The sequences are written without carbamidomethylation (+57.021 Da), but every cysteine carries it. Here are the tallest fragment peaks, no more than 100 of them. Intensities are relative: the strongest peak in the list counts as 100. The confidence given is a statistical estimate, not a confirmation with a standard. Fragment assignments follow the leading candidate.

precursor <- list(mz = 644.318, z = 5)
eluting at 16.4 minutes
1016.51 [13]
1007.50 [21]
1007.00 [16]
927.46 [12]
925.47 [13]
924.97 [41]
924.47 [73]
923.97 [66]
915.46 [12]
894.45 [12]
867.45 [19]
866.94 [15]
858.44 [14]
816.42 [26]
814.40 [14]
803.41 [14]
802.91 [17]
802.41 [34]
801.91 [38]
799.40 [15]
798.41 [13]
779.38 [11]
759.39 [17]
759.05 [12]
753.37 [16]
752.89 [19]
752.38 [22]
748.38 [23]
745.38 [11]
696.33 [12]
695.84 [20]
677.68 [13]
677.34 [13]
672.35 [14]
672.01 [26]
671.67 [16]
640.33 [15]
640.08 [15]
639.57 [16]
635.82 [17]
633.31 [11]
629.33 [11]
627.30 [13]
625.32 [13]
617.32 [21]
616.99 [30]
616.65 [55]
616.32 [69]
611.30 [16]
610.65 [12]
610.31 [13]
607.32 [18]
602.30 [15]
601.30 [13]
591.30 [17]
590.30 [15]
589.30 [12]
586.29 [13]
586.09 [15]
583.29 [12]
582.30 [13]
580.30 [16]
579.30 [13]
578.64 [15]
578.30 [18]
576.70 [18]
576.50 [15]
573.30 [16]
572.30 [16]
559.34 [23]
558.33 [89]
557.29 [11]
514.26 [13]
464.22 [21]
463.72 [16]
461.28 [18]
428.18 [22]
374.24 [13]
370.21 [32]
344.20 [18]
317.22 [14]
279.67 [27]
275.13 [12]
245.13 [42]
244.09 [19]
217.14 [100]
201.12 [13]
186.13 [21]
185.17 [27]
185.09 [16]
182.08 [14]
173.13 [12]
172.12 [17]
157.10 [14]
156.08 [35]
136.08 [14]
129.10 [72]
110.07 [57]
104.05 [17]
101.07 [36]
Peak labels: y3 = 461.28 | y4 = 558.33 | y6 = 672.35 | b2 = 244.09 | b5 = 696.33 | y1-H2O = 129.10 | immonium H = 110.07 | immonium Y = 136.08 | y4 M+1 = 559.34
Assignment: DQYCEQM[Oxidation]WHREKRRQRNKGGPKWK
Probability correct: 80%
Precursor neutral mass: 3216.554 Da

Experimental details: Material from Homo sapiens was analysed. Recorded for this sample: material: sperm; extract: acid-extracted protamines, gel bands of protamine 1 and 2. Digestion enzyme: chymotrypsin. Measurements were performed with Orbitrap Fusion Lumos as the instrument. Fragments were measured at unit resolution, so match them within 0.5 m/z.